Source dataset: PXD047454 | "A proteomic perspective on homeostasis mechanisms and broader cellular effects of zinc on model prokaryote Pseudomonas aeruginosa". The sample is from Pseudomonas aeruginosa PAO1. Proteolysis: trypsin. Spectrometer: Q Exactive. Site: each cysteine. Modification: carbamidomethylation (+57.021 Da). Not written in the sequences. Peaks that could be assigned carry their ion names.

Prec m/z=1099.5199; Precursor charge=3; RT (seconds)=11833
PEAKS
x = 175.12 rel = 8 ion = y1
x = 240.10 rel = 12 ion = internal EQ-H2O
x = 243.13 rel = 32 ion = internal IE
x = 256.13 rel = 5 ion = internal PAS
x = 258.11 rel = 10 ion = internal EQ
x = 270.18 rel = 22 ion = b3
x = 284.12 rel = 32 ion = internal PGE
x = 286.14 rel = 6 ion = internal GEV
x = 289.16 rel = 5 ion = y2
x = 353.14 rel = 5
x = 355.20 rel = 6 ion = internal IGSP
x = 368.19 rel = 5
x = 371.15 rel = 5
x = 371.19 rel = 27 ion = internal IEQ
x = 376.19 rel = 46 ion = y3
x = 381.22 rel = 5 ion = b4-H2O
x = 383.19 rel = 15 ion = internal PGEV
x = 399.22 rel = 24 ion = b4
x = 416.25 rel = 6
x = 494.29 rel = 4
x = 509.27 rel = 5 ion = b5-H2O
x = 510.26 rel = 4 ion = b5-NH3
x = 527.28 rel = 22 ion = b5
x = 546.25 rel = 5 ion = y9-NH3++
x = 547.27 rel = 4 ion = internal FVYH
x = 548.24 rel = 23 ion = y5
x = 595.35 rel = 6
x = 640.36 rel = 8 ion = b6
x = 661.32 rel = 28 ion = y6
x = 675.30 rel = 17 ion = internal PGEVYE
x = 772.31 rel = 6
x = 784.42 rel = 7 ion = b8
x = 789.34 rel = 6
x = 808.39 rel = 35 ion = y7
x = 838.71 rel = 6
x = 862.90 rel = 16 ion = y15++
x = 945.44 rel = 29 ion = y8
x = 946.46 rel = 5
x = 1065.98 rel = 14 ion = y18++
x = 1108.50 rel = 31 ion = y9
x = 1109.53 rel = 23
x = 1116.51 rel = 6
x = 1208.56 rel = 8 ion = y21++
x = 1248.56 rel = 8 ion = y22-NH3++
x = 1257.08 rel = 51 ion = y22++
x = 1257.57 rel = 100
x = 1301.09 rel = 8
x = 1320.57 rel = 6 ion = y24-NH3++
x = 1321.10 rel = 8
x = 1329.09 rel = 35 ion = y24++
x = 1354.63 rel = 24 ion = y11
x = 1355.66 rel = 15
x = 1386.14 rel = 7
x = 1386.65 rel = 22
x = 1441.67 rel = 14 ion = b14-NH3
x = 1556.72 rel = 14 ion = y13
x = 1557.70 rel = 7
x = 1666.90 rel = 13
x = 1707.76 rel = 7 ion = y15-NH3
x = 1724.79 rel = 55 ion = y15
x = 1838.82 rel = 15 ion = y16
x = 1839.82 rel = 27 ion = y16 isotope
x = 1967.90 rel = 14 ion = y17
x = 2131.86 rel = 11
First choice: GVIEQIGSPGEVYENPASDFVYHFLGDSNR
Confidence in the match: high, 99%
PTMs: none
Formula: C147H214N38O49
Calculated mass: 3295.5422 Da
Mass error: -1.3 ppm
Matched intensity: 74%
Backbone bonds with an ion: 20 of 29
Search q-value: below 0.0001
From protein: Sulfate/thiosulfate import ATP-binding protein CysA (cysA, Q9I6L0)
Taxon: Pseudomonas aeruginosa
Observed mass: 3295.538 Da
Order not shown by the fragments: G1-I3, G7-S8, G10-V12, P16-A17, S18-D19, F20-V21, G26-D27